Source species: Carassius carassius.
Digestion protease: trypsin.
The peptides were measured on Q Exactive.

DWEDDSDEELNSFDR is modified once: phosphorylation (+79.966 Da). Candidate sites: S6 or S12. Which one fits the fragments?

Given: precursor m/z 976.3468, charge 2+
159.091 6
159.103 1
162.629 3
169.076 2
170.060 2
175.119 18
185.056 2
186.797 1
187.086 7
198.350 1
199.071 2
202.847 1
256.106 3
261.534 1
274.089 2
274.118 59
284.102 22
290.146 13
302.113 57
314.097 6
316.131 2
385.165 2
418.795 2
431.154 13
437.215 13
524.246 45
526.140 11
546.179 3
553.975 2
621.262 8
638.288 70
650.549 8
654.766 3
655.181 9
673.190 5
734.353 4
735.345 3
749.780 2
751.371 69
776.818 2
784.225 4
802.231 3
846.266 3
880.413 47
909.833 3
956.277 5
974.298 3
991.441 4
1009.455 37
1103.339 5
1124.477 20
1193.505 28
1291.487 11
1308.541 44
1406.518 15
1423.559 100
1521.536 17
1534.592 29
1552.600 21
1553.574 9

With the modification at S6, the peptide reads DWEDDS(+79.97)DEELNSFDR. When tested against y5 at 638.288, y6 at 751.371 and y7 at 880.413, the placement at S6 holds and the placement at S12 does not.

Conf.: 0.99
Peak labels:
175.119	y1 +R
290.146	y2 +D
437.215	y3 +F
524.246	y4 +S
638.288	y5 +N
751.371	y6 +L
880.413	y7 +E
1009.455	y8 +E
1124.477	y9 +D
1291.487	y10 +S(+79.97)
1406.518	y11 +D
1521.536	y12 +D
302.113	b2 +DW
431.154	b3 +E
546.179	b4 +D
621.262	y5-NH3
734.353	y6-NH3
991.441	y8-H2O
1193.505	y10-H3PO4
1308.541	y11-H3PO4
654.766	y11-H3PO4++
1423.559	y12-H3PO4
1552.600	y13-H3PO4
909.833	y14-H2O++
284.102	b2-H2O
974.298	b8-H3PO4
1103.339	b9-H3PO4
274.118	a2
316.131	WE internal
159.091	immonium W